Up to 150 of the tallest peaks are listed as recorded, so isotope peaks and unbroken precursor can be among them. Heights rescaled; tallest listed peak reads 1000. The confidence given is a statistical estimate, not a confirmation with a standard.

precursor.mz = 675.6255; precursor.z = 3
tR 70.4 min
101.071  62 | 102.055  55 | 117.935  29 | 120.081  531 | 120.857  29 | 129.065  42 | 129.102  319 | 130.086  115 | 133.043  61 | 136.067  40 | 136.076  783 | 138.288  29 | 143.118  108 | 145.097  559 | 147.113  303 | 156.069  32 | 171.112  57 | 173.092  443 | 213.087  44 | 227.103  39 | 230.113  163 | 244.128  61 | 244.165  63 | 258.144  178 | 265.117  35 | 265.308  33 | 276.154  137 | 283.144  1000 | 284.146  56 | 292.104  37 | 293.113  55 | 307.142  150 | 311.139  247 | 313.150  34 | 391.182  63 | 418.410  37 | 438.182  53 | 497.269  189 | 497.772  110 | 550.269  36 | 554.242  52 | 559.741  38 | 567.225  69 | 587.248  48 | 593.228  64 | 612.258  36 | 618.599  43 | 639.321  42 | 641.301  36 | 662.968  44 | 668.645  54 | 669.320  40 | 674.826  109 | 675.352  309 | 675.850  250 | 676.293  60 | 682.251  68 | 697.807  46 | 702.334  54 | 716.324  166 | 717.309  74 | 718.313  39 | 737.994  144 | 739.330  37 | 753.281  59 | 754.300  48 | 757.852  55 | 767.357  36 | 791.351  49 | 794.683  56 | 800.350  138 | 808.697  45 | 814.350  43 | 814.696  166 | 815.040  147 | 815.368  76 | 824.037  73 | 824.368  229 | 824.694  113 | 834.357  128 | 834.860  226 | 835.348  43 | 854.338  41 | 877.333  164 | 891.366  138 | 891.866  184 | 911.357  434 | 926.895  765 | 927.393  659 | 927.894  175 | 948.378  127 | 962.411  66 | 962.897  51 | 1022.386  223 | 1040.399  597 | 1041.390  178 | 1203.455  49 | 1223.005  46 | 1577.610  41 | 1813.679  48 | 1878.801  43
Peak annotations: 136.076 is Y immonium, 926.895 is y15²⁺, 927.393 is y15²⁺ 13C, 145.097 is a2, 173.092 is b2, 129.102 is y1-H2O, 147.113 is y1, 834.860 is y13²⁺ 13C, 891.866 is y14²⁺ 13C, 258.144 is y2-H2O, 927.894 is y15²⁺ 13C2, 877.333 is y6, 891.366 is y14²⁺, 276.154 is y2, 834.357 is y13²⁺, 948.378 is y7, 130.086 is y1-NH3, 717.309 is y5, 962.411 is y16²⁺, 391.182 is y3, 133.043 is C(cam) immonium, 244.128 is b3, 102.055 is E immonium, 554.242 is y4, 718.313 is y5 13C
Best hit: TAANPRESSYAC[+57.0215]YYDEK
Certainty: secure
Mods: carbamidomethylation on C12
Molecular formula: C86H125N23O32S
Monoisotopic mass: 2023.8582 Da
Mass error: -1.7 ppm
Intensity explained: 42%
Organism: Homo sapiens
Measured neutral mass: 2023.855 Da

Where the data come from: Sample from Homo sapiens. Fragmentation = HCD.